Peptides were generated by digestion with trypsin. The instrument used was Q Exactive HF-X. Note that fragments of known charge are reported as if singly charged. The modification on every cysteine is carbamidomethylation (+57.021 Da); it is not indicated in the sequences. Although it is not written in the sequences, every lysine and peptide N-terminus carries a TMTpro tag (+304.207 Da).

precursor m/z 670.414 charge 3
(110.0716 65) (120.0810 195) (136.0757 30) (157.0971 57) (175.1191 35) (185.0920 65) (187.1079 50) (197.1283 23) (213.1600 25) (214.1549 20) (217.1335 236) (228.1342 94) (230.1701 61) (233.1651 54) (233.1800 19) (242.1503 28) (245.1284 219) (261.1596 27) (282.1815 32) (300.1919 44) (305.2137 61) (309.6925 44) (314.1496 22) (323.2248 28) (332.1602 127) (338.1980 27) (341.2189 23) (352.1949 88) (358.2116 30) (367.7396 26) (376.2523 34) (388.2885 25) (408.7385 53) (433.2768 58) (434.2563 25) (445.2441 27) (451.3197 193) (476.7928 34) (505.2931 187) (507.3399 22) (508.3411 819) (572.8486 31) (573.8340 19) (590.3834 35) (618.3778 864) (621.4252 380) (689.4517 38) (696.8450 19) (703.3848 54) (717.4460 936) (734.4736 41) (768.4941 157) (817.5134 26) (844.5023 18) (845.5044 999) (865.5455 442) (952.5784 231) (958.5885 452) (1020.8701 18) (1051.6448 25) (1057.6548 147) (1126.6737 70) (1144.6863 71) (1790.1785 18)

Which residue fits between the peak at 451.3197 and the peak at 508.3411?
A difference of 57.0214 is observed; it matches glycine (G), residue mass 57.0215.

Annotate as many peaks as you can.
F immonium at 120.08; int SP-CO at 157.10; int SP at 185.09; int VS at 187.11; int LV at 213.16; int QL-CO at 214.15; int PF-CO at 217.13; int VQ at 228.13; int FL-CO at 233.17; int QL at 242.15; int PF at 245.13; int FL at 261.16; int LVS-H2O at 282.18; int LVS at 300.19; tag ion at 305.21; int SPF-H2O at 314.15; int SPF at 332.16; int LVQ at 341.22; int PFL at 358.21; b1 at 376.25; y5²⁺ at 433.28; int SPFL at 445.24; y1 at 451.32; y6²⁺ at 476.79; b2 at 505.29; y2 at 508.34; a3 at 590.38; b3 at 618.38; y3 at 621.43; a4 at 689.45; b4 at 717.45; y4 at 768.49; a5 at 817.51; b5 at 845.50; y5 at 865.55; y6 at 952.58; b6 at 958.59; y7 at 1051.64; b7 at 1057.65; b8-H2O at 1126.67; b8 at 1144.69

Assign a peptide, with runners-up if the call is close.
* AELVQLVSPFLGK [0.99]